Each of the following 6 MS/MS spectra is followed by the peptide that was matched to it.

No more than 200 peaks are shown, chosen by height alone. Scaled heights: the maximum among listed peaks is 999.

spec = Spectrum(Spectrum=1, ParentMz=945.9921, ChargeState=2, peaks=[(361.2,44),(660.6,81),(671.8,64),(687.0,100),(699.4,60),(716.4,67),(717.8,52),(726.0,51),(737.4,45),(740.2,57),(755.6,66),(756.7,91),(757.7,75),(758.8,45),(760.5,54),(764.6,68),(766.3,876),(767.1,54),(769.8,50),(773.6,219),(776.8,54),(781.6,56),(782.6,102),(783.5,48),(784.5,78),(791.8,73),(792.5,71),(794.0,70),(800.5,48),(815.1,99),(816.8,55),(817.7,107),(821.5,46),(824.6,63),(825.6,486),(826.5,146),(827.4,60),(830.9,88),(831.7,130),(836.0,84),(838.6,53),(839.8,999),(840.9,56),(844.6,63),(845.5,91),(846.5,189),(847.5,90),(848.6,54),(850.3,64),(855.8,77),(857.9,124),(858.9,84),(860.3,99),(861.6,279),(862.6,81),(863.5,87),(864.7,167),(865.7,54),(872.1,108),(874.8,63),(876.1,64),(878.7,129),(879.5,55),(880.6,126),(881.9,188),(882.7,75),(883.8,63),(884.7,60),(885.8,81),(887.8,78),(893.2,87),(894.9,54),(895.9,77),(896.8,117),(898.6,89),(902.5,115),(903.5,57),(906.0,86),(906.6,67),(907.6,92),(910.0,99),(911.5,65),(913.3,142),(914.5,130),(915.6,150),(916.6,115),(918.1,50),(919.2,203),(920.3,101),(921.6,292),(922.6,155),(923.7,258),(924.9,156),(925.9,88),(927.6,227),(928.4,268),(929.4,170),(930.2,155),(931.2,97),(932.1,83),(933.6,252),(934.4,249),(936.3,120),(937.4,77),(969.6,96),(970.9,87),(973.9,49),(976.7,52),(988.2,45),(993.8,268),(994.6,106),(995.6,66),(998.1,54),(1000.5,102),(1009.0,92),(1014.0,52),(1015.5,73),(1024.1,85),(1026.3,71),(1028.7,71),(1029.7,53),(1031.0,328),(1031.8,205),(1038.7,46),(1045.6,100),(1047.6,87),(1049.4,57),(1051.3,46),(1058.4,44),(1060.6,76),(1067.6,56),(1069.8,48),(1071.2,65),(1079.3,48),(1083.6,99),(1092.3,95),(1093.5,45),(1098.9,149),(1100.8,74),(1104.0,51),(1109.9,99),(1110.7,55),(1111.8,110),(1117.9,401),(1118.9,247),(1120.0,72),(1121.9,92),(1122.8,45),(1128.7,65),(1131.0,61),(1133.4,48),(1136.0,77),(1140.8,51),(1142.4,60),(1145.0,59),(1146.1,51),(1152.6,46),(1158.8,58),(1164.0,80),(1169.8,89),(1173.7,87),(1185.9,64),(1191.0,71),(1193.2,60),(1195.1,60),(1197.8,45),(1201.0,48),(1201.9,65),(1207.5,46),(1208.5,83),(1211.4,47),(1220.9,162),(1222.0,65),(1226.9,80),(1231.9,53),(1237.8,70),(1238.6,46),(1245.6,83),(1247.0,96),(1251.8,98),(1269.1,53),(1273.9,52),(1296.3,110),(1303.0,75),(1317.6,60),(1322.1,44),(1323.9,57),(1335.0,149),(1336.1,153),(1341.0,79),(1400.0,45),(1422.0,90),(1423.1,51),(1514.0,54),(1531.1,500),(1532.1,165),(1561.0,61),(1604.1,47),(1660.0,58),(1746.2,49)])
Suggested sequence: NVFPVNGGIFGEDTIVGR
Probability: 90%
Competing matches: none found
Species: Selaginella moellendorffii
Ions assigned: y6 (660.6), y15^2+ (766.3), y16^2+ (839.8), y8 (846.5), y8 isotope (847.5), b9 (898.6), y9-NH3 (976.7), y9 (993.8), y9 isotope (994.6), b10-NH3 (1028.7), b10-NH3 isotope (1029.7), b10 (1045.6), y11 (1164.0), y12 (1220.9), y12 isotope (1222.0), b12 (1231.9), y13 (1335.0), y13 isotope (1336.1), y15-NH3 (1514.0), y15 (1531.1), y15 isotope (1532.1), b15 (1561.0)

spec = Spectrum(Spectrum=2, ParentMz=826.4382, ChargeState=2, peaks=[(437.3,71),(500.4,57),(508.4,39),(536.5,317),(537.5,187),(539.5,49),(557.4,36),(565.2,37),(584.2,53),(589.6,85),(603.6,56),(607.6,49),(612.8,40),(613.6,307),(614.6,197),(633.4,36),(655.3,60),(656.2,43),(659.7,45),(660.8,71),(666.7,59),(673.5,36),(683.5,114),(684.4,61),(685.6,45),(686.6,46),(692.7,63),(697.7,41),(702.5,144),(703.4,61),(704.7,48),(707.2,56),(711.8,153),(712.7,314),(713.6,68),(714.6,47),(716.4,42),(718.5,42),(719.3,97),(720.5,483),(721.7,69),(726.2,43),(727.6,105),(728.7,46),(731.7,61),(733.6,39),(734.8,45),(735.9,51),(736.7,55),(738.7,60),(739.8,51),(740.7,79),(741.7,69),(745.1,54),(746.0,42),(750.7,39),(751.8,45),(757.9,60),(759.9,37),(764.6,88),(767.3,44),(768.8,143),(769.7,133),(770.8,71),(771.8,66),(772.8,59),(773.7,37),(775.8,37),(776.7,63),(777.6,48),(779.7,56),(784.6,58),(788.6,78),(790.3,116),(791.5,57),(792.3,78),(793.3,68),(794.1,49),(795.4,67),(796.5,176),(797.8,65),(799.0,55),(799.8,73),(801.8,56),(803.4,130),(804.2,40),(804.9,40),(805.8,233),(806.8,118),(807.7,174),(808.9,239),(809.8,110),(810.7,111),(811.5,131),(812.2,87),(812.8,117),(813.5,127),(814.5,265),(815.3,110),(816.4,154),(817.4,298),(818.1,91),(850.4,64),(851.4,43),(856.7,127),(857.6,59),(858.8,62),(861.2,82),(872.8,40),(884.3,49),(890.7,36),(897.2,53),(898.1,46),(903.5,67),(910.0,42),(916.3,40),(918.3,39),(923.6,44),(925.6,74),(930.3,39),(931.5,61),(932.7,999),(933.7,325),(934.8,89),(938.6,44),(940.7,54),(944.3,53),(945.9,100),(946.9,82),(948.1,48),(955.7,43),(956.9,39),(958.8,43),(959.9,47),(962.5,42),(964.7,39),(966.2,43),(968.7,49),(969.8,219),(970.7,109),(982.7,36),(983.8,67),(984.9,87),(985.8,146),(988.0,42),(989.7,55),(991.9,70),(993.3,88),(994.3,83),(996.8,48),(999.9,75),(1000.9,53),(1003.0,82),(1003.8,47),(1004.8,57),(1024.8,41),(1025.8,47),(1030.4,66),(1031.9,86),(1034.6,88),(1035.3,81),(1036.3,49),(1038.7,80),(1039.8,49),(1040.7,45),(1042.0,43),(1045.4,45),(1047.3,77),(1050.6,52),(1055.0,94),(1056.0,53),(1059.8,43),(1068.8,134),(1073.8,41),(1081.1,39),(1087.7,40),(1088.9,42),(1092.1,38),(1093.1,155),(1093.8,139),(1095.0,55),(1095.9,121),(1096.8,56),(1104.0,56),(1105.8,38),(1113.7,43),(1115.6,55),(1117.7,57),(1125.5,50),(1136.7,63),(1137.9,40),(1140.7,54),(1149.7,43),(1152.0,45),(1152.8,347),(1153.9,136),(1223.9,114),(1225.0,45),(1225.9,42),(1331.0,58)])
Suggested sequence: LSDLAGYPGNVYAALK
Probability: 90%
Competing matches: none found
Species: Selaginella moellendorffii
Ions assigned: b5 (500.4), b6 (557.4), b7-H2O (702.5), b7-H2O isotope (703.4), b7 (720.5), b7 isotope (721.7), y9 (932.7), y9 isotope (933.7), b11 (1087.7), y10 (1095.9), y10 isotope (1096.8), y11 (1152.8), y11 isotope (1153.9), y12 (1223.9), y12 isotope (1225.0)

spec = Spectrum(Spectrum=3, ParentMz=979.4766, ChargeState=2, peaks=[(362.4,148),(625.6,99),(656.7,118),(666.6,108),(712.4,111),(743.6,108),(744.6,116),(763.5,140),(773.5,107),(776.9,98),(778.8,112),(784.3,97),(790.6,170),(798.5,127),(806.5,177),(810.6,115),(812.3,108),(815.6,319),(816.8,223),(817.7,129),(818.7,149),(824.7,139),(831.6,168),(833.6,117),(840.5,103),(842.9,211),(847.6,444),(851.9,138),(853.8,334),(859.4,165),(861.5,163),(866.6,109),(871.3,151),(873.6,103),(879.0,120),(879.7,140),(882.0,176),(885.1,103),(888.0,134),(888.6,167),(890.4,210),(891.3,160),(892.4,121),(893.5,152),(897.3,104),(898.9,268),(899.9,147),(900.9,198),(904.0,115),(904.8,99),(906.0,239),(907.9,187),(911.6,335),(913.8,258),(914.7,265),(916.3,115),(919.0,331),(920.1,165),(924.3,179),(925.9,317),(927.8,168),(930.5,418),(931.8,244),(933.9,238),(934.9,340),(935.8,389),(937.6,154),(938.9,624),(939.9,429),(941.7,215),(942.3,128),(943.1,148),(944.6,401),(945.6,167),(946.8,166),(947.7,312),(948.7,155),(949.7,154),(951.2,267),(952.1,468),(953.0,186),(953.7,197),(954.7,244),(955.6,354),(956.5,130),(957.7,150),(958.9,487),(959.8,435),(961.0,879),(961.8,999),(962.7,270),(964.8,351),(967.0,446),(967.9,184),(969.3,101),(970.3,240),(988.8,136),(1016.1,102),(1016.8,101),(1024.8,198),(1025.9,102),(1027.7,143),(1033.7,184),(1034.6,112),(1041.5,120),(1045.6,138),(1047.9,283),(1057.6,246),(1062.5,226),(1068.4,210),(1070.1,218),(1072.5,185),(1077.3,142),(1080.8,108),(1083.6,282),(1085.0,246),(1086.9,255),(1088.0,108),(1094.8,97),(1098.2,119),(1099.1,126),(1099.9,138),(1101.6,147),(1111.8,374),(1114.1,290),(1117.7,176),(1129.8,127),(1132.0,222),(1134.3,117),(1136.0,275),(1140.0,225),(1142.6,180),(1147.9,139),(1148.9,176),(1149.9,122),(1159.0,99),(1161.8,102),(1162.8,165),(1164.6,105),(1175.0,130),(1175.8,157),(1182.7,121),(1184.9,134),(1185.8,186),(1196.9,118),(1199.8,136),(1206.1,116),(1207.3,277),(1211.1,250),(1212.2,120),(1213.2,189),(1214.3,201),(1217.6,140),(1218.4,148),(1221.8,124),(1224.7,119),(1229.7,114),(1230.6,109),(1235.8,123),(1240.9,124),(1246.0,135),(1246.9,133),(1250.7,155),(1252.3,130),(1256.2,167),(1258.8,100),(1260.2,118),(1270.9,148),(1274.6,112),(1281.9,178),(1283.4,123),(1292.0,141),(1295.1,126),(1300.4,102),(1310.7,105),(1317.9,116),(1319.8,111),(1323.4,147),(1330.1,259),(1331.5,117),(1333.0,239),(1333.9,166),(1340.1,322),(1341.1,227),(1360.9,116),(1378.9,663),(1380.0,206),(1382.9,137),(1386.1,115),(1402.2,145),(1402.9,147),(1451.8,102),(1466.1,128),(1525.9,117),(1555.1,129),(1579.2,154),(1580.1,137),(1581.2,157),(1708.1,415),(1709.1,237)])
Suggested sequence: HIESISEDISGLTGDAGTR
Probability: 90%
Competing matches: none found
Ions assigned: b3-H2O (362.4), y8 (790.6), y9 (847.6), b8 (911.6), y10 (934.9), b9 (1024.8), b9 isotope (1025.9), y11 (1047.9), b10 (1111.8), y12 (1162.8), b12 (1281.9), y13 (1292.0), y14 (1378.9), y14 isotope (1380.0), b13 (1382.9), y17 (1708.1), y17 isotope (1709.1)

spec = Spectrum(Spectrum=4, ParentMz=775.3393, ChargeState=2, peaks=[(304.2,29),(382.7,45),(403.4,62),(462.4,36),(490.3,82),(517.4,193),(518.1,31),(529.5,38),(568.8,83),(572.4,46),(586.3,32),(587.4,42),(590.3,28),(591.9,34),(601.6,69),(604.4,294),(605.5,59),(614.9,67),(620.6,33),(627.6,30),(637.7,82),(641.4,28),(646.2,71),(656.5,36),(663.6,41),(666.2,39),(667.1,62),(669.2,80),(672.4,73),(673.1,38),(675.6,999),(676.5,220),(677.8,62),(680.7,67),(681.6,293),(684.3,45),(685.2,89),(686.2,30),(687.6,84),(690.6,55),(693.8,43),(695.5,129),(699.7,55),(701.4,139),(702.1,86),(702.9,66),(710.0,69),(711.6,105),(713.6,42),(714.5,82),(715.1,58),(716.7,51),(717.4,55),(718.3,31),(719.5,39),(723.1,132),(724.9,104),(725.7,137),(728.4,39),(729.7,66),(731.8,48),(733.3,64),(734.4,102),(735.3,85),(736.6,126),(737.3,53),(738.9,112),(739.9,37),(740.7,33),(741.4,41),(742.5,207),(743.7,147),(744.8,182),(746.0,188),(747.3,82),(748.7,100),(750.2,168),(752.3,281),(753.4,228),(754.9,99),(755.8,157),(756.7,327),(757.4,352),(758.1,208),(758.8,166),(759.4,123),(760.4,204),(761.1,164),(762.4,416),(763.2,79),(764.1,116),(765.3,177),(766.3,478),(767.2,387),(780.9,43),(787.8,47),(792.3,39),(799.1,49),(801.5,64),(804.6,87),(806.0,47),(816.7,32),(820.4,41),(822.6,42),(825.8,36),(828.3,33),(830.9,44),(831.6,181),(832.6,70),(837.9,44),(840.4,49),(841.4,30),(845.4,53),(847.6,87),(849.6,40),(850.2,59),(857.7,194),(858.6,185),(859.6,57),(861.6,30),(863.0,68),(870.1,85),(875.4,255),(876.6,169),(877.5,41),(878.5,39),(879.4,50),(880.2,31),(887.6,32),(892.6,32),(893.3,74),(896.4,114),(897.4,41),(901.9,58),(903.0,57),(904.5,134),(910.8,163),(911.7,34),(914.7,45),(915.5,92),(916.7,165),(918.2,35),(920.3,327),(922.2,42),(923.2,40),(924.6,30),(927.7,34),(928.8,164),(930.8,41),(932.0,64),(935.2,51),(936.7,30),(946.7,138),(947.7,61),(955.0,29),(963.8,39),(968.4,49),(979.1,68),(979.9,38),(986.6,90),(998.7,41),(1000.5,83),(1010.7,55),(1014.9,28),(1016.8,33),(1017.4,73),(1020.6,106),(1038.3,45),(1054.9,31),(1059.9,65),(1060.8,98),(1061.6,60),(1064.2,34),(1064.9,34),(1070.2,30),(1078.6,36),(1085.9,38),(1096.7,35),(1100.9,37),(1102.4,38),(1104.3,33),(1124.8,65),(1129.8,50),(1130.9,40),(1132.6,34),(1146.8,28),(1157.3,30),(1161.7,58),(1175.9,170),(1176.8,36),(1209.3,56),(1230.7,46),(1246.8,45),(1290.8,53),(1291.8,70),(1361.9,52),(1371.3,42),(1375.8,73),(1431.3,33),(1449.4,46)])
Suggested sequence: TSADDNDGVASNVER
Probability: 99%
Competing matches: none found
Ions assigned: y3 (403.4), b5 (490.3), y4 (517.4), b6 or y5 (604.4), y6 (675.6), y6 isotope (676.5), y13^2+ (681.6), b7-H2O (701.4), b7 (719.5), y7-NH3 (757.4), p-H2O^2+ (766.3), y8 (831.6), y8 isotope (832.6), b9 (875.4), b9 isotope (876.6), y9 (946.7), y9 isotope (947.7), y10 (1060.8), y10 isotope (1061.6), y11 (1175.9), y11 isotope (1176.8), b13 (1246.8), b14 (1375.8)

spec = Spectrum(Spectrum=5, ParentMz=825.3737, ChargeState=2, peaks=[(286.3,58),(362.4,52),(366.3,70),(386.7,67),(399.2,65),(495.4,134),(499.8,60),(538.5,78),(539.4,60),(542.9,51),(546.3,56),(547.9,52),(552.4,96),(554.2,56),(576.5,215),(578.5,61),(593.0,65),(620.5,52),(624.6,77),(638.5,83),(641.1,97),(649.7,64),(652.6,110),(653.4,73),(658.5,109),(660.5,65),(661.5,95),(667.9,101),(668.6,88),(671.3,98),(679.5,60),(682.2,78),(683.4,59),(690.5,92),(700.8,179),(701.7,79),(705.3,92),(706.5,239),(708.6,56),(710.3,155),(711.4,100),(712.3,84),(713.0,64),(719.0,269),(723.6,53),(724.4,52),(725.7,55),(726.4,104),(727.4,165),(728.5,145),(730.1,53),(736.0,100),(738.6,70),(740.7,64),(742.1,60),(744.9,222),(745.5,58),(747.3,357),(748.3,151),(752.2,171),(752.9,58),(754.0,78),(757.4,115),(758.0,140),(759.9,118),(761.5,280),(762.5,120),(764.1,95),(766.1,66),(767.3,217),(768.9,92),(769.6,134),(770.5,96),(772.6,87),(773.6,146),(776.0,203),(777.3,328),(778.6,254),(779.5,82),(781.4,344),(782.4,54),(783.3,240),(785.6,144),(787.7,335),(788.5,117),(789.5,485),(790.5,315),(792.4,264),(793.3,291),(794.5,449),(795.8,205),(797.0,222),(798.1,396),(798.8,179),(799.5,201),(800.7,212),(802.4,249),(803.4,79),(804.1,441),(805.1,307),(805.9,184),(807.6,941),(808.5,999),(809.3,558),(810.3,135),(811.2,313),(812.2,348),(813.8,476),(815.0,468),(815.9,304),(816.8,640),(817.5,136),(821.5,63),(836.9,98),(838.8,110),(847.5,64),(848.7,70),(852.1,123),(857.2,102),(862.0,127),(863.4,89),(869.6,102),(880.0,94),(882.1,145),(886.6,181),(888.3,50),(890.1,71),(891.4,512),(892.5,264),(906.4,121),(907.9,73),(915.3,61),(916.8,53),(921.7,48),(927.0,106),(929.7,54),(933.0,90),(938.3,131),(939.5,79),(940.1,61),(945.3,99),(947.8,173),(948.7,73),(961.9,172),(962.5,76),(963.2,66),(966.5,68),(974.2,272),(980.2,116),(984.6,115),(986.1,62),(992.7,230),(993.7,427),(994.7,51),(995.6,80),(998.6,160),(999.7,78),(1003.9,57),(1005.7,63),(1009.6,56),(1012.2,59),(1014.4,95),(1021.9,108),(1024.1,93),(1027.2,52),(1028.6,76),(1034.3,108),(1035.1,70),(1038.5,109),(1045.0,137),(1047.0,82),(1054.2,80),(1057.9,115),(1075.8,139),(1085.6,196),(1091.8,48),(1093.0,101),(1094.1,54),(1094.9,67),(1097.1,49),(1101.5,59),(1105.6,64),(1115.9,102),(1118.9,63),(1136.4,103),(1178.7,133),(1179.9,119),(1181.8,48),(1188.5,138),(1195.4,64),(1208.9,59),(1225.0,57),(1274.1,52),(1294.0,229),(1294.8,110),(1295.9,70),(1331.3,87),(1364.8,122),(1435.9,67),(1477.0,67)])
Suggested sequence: TIAADWTNSNGDQEK
Probability: 90%
Competing matches: none found
Ions assigned: b3 (286.3), y5 (576.5), b6 (658.5), y6 (690.5), y7 (777.3), p-H2O^2+ (816.8), y8 (891.4), y8 isotope (892.5), y10 (1178.7)

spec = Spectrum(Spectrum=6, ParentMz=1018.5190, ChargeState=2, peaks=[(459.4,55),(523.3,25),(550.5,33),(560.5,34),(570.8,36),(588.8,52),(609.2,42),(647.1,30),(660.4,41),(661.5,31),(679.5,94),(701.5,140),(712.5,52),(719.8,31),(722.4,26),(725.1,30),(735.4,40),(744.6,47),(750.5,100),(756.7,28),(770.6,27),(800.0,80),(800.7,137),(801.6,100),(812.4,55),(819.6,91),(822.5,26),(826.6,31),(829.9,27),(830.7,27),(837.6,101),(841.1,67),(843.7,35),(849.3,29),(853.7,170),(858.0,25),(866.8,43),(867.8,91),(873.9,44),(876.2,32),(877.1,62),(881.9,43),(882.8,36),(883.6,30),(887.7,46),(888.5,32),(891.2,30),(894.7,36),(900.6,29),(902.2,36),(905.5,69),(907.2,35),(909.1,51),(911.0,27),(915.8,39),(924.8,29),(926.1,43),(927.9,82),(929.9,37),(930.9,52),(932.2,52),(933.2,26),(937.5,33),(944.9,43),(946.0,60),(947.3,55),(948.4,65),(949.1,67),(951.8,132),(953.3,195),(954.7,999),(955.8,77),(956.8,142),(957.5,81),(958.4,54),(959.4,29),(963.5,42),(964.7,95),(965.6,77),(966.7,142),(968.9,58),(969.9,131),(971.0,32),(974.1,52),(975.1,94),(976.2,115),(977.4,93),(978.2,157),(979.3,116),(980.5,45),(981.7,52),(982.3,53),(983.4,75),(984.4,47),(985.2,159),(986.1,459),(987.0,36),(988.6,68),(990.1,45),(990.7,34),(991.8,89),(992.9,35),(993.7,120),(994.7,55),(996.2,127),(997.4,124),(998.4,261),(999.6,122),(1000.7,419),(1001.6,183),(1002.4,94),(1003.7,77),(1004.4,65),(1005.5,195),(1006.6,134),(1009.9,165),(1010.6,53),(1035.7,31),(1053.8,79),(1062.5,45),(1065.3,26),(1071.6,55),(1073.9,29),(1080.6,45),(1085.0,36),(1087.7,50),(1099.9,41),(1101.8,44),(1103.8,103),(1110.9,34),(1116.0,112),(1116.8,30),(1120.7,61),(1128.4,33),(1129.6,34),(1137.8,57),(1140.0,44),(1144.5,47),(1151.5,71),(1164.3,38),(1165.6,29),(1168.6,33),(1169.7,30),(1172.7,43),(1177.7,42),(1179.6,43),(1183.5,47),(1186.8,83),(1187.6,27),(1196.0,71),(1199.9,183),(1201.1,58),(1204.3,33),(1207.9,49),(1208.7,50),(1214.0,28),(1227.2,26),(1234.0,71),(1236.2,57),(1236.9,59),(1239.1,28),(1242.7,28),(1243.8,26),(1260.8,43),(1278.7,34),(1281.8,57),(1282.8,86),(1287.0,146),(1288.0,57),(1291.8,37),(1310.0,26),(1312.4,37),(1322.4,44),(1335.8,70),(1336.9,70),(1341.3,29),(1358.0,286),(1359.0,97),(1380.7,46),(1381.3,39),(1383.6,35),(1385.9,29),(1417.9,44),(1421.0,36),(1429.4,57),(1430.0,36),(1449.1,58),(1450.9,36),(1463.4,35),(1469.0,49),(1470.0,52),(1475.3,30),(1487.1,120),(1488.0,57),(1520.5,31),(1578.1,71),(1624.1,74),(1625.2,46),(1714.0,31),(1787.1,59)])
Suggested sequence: AGVGQHEASWGGVVIEGVQR
Probability: 99%
Competing matches: none found
Species: Selaginella moellendorffii
Ions assigned: b6 (550.5), b7 (679.5), y6 (701.5), b8 (750.5), y7 (800.7), b9-H2O (819.6), b9 (837.6), b18^2+ or y16-H2O^2+ (867.8), y18^2+ (954.7), y9 (956.8), p-H2O^2+ (1009.9), b12-NH3 (1120.7), b12 (1137.8), y11 (1199.9), y11 isotope (1201.1), b13 (1236.9), y12 (1287.0), y12 isotope (1288.0), b14 (1335.8), b14 isotope (1336.9), y13 (1358.0), y13 isotope (1359.0), b15 (1449.1), y14-H2O (1469.0), y14 (1487.1), y14 isotope (1488.0), b16 (1578.1), y15 (1624.1), y15 isotope (1625.2)

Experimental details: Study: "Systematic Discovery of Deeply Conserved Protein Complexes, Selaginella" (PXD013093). Sample origin: Selaginella moellendorffii. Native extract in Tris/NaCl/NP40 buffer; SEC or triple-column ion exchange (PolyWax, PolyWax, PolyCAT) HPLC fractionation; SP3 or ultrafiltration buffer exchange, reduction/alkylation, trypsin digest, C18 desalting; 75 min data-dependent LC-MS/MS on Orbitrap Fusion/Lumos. Proteins were cut into peptides with trypsin. Acquisition instrument: Orbitrap Fusion Lumos. The fragment scans are low resolution (about ±0.5 m/z).